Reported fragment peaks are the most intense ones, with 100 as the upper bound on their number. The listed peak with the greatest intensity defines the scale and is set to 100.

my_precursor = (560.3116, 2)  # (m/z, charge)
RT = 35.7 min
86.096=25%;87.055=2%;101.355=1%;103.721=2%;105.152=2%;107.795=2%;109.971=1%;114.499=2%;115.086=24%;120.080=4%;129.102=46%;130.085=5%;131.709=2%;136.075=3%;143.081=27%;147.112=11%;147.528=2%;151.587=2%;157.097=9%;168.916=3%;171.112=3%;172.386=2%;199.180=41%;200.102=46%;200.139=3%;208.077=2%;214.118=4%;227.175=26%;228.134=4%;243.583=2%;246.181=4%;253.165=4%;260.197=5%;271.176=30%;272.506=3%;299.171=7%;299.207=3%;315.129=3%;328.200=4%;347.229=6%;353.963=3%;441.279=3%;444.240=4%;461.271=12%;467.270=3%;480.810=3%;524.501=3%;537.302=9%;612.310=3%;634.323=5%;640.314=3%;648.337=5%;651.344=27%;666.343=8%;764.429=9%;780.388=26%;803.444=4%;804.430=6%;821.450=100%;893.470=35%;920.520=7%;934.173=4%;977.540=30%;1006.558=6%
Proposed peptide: AAGVGLW[Trp->Kynurenin]NSIK [possible]; or AAGVGIW[Trp->Kynurenin]NSIK [possible]
Annotation for the first candidate:
imm L/I	86.096
imm N	87.055
a2+	115.086
y1-H2O+	129.102
y1-NH3+	130.085
b2+	143.081
y1+	147.112
int GV	157.097
int GL	171.112
b3+	200.102
int GVG	214.118
int AGV	228.134
y2+	260.197
a4+	271.176
b4+	299.171
y3+	347.229
y4-NH3+	444.240
y4+	461.271
y5-NH3+	634.323
y5+	651.344
y6+	764.429
y7-H2O+	803.444
y7-NH3+	804.430
y7+	821.450
y8+	920.520
y9+	977.540

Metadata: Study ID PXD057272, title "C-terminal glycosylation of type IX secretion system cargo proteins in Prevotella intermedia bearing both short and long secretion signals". The sample originates from Prevotella intermedia ATCC 25611 = DSM 20706. Sample conditions: strain: ATCC 25611; medium: brain-heart infusion and tryptic soy broth with hemin, vitamin K and cysteine; time: 24 h growth. Digestion enzyme: trypsin. The instrument in this experiment was Orbitrap Fusion Lumos.